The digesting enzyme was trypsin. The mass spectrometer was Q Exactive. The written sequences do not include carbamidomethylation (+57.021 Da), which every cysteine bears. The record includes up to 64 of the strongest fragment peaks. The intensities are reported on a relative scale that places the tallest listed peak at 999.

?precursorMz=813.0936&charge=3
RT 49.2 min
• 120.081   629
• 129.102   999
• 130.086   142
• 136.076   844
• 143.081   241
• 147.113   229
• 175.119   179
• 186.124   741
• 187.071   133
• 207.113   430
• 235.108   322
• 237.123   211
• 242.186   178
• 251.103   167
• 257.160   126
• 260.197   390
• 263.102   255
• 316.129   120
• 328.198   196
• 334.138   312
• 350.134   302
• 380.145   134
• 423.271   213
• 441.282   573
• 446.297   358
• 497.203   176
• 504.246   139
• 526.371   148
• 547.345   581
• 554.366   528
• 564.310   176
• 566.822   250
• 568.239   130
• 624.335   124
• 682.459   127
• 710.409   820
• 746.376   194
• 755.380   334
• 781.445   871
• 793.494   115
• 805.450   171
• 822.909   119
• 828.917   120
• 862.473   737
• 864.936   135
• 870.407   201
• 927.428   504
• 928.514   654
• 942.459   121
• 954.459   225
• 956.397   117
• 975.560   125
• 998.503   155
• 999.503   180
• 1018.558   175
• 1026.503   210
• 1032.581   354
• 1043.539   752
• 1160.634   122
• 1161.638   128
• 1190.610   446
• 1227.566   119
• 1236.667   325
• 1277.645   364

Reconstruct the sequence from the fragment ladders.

Precursor: m/z 813.0936; charge: 3+; neutral mass: 2436.259 Da.

y-ion series, C-terminus onward, starting at 19.018 (water plus a proton):
y1 147.113: +128.095 = K
y2 260.197: +113.084 = L/I
y4 446.297: +186.100 = a gap that fits S + V (order open)
y5 547.345: +101.048 = T
y6 710.409: +163.064 = Y
y7 781.445: +71.036 = A
y8 928.514: +147.069 = F
y9 1043.539: +115.025 = D
y10 1190.610: +147.071 = F
y11 1277.645: +87.035 = S
How far from the last y ion to MH+? 1159.62 = an open gap

The b series is read from the N-terminus and starts from a proton (1.007):
b2 143.081: +142.074 = maybe A + A
b4 328.198: +185.117 = a gap that fits G + K (order open)
b5 441.282: +113.084 = L/I
b6 554.366: +113.084 = L/I
b7 682.459: +128.093 = K
b ion 1160.634: +478.175 = an open gap

Reading, N- to C-terminus: {142.074}{185.117}LLK{478.175}SFDFAYT{186.100}LK (unresolved stretches are given as masses). I and L are not distinguished.

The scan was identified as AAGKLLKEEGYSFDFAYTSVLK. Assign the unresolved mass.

AA accounts for the 142.074 gap (calc. 142.074).
GK accounts for the 185.117 gap (calc. 185.116).
EEGY accounts for the 478.175 gap (calc. 478.170).
SV accounts for the 186.100 gap (calc. 186.100).
The whole peptide comes to 2436.258 Da, against 2436.259 measured.

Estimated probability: 0.99
Explained peaks: 129.102 y1-18, 781.445 y7, 136.076 imm Y, 710.409 y6, 1043.539 y9, 186.124 int(GK), 928.514 y8, 120.081 imm F, 547.345 y5, 441.282 b5, 554.366 b6, 1190.610 y10, 207.113 int(SF-28), 260.197 y2, 1277.645 y11, 446.297 y4, 755.380 b14^2+, 235.108 int(SF), 334.138 int(DFA), 350.134 int(EGY), 263.102 int(FD), 143.081 b2, 147.113 y1, 423.271 b5-18, 328.198 b4, 746.376 b14-18^2+, 242.186 y2-18, 497.203 int(SFDF), 251.103 int(YS), 526.371 a6, 130.086 y1-17, 1161.638 b11 13C, 682.459 b7, 257.160 int(AGK), 624.335 b12^2+, 1160.634 b11, 942.459 y16^2+, 828.917 b15^2+, 793.494 b8-18
Probably mixed in: DALRQNGDGVGGSITYDYEGFGIGGAISSSKR (4+), giving 175.119 y1, 187.071 b2, 564.310 y5, 805.450 y8, 862.473 y9, 870.407 b8, 927.428 b9, 975.560 y10, 1026.503 b10, 1032.581 y11, 1227.566 b13, 1236.667 y13